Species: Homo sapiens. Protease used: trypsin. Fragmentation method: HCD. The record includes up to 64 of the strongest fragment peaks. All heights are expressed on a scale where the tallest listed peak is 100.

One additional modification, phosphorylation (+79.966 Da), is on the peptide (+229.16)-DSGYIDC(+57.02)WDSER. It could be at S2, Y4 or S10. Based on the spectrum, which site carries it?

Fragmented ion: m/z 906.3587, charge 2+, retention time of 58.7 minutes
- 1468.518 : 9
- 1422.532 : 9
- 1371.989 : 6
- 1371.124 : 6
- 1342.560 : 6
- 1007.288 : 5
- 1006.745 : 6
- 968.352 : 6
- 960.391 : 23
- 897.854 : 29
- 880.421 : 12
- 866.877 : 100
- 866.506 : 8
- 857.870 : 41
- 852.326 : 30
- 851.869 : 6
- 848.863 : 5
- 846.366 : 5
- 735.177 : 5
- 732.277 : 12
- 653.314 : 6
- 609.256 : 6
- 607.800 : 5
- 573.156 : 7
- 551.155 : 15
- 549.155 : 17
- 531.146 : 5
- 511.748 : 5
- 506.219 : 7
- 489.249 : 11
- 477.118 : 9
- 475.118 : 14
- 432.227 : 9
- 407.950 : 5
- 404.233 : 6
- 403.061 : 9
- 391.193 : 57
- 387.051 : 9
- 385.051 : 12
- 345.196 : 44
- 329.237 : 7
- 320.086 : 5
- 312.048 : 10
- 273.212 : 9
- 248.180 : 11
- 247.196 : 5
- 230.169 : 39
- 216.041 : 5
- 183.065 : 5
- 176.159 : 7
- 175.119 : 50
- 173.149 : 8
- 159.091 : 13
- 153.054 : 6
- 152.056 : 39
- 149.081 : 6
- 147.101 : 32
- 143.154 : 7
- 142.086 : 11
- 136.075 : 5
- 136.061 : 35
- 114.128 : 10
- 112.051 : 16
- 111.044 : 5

The modification is assigned to Y4: (+229.16)-DSGY(+79.97)IDC(+57.02)WDSER. Evidence: b_2 at 432.227 and b_3 at 489.249. Fits Y4. Does not fit S2. Supporting ion data: y_3 at 391.193, y_6 at 852.326 and b_6 at 960.391. Fit: Y4, not S10.

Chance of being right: 0.99
Explained peaks: {"immonium Y": 136.075, "immonium W": 159.091, "y_1": 175.119, "immonium Y(ph)": 216.041, "whole tag": 230.169, "b_1": 345.196, "y_3": 391.193, "a_2": 404.233, "b_2": 432.227, "b_3": 489.249, "y_4": 506.219, "b_4": 732.277, "y_6": 852.326, "b_6": 960.391}